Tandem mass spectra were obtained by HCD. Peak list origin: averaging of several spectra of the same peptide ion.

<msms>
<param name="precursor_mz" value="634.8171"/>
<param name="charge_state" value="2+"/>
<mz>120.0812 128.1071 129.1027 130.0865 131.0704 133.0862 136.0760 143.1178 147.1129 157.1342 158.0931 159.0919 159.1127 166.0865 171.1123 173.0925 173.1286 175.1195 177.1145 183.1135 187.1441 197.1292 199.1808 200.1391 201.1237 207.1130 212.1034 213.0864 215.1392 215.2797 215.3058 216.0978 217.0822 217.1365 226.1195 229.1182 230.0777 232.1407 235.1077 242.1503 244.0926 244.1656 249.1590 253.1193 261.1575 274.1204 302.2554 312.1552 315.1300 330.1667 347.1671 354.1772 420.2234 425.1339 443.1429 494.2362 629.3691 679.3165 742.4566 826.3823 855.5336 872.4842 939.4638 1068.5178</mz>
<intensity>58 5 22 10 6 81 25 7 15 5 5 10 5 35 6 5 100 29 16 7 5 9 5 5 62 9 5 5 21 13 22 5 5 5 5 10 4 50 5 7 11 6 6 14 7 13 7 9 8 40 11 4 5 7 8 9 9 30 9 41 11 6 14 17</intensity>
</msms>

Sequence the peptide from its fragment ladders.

Neutral precursor mass: 1267.620 Da, from m/z 634.8171 at charge 2+.

y-ion series, C-terminus onward, starting at 19.018 (water plus a proton):
y1 175.1195: +156.1017 = R
y2 232.1407: +57.0212 = G
y3 347.1671: +115.0264 = a gap consistent with D
y4 494.2362: +147.0691 = F
y6 679.3165: +185.0803 = a gap consistent with A + N, or G + Q
y7 826.3823: +147.0658 = F
y8 939.4638: +113.0815 = L/I
y9 1068.5178: +129.0540 = E
Gap from the last y ion to MH+: 200.11 = a gap consistent with L/I + S, or T + V

b fragments, read from the N-terminus, starting with one proton (1.007):
b2 201.1237: +200.1164 = a gap consistent with L/I + S, or T + V
b3 330.1667: +129.0430 = E

Reading, N- to C-terminus: (200.1164 Da)ELF(185.0803 Da)F(115.0264 Da)GR (unresolved stretches are given as masses). Mass does not tell L from I, so L stands for either.

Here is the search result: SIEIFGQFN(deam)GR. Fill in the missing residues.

Gap 200.1164 -> SI (200.116)
Gap 185.0803 -> GQ (185.080)
Gap 115.0264 -> N(deam) (115.027)
Total: 1267.620 Da calculated, 1267.620 Da from the precursor.

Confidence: 0.99
Labelled peaks: 175.1195 [y1+] | 232.1407 [y2+] | 347.1671 [y3+] | 494.2362 [y4+] | 679.3165 [y6+] | 826.3823 [y7+] | 939.4638 [y8+] | 1068.5178 [y9+] | 201.1237 [b2+] | 330.1667 [b3+] | 158.0931 [y1-NH3+] | 183.1135 [b2-H2O+] | 312.1552 [b3-H2O+] | 173.1286 [a2+] | 261.1575 [internal IF] | 120.0812 [immonium F]